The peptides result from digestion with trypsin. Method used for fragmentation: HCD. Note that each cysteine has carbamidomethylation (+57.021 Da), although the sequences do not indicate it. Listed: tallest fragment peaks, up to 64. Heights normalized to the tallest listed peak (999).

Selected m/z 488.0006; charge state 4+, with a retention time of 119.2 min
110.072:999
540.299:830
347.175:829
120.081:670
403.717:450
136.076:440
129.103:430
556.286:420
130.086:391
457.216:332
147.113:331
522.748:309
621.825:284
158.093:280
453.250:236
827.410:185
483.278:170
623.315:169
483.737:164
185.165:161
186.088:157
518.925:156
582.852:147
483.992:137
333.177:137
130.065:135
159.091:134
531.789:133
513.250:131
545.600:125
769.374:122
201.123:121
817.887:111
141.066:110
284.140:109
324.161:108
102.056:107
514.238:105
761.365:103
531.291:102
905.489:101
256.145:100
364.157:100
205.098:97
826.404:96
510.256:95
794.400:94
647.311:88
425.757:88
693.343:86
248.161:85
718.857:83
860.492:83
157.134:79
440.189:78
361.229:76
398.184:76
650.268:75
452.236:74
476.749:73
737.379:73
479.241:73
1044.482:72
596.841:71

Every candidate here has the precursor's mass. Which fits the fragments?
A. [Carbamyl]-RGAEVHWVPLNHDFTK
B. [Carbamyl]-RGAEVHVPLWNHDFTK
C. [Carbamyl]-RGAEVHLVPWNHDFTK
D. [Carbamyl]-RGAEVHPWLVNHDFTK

Answer: C, [Carbamyl]-RGAEVHLVPWNHDFTK. How many b and y ions does each candidate match? 11 for A, 11 for B, 16 for C and 11 for D.

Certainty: confident, 99%
Marked peaks: imm. H = 110.072; b6++ = 347.175; imm. F = 120.081; b7++ = 403.717; y1-H2O = 129.103; b5 = 556.286; y1-NH3 = 130.086; b4 = 457.216; y1 = 147.113; y8++ = 522.748; b8++ = 453.250; b13+++ = 518.925; imm. W = 159.091; b13-NH3++ = 769.374; int. PW = 284.140; y5++ = 324.161; imm. E = 102.056; y8-NH3++ = 514.238; y6 = 761.365; b8 = 905.489; int. PW-CO = 256.145; y4 = 510.256; y5 = 647.311; b6 = 693.343; y2 = 248.161; b4-NH3 = 440.189; int. PWN = 398.184; int. PWNHD = 650.268; y8 = 1044.482